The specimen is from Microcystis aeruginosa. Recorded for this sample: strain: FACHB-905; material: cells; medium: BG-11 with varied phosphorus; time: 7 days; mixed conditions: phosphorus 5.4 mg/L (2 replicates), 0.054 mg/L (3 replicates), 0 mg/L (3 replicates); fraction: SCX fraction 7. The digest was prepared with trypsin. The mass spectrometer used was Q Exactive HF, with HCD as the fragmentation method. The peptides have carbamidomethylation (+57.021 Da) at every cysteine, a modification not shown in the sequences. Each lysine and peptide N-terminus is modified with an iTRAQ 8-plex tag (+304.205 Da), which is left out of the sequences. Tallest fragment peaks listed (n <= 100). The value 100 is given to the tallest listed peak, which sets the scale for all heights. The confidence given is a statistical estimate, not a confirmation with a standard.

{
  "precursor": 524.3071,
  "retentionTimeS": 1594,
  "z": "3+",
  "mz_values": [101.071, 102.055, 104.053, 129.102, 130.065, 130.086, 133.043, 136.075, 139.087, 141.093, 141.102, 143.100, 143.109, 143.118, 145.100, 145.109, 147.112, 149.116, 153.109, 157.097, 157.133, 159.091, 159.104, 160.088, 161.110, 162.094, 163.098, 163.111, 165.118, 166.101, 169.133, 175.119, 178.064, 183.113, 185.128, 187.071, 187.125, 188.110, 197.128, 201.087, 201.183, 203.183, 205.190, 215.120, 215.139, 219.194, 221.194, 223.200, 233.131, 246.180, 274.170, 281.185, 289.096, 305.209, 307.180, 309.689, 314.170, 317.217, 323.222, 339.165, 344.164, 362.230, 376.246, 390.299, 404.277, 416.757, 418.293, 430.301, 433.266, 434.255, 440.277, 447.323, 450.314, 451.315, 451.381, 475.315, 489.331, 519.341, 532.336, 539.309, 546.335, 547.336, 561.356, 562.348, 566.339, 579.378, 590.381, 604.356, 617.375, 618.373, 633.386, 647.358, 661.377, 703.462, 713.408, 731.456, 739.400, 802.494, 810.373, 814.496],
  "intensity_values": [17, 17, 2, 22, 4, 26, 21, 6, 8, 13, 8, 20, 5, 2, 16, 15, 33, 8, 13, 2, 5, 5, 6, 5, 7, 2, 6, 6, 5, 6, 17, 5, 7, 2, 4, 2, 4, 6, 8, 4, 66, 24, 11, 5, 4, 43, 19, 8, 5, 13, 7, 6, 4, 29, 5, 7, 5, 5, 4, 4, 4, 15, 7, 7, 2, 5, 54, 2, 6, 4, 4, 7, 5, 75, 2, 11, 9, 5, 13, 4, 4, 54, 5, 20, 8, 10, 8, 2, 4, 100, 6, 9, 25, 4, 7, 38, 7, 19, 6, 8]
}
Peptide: IEALTCQK (almost certain, 99%)
Modified residues: only the fixed ones
Intensity explained: 39%
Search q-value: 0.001
Measured neutral mass: 1569.899 Da
Peaks accounted for: [(451.315, "y1"), (579.378, "y2"), (739.400, "y3"), (418.293, "b1"), (547.336, "b2"), (618.373, "b3"), (731.456, "b4"), (562.348, "y2-NH3"), (814.496, "b5-H2O"), (390.299, "a1"), (519.341, "a2"), (590.381, "a3"), (703.462, "a4"), (314.170, "int. EAL"), (101.071, "imm(Q)"), (102.055, "imm(E)"), (133.043, "imm(C(cam))"), (305.209, "cleaved tag")]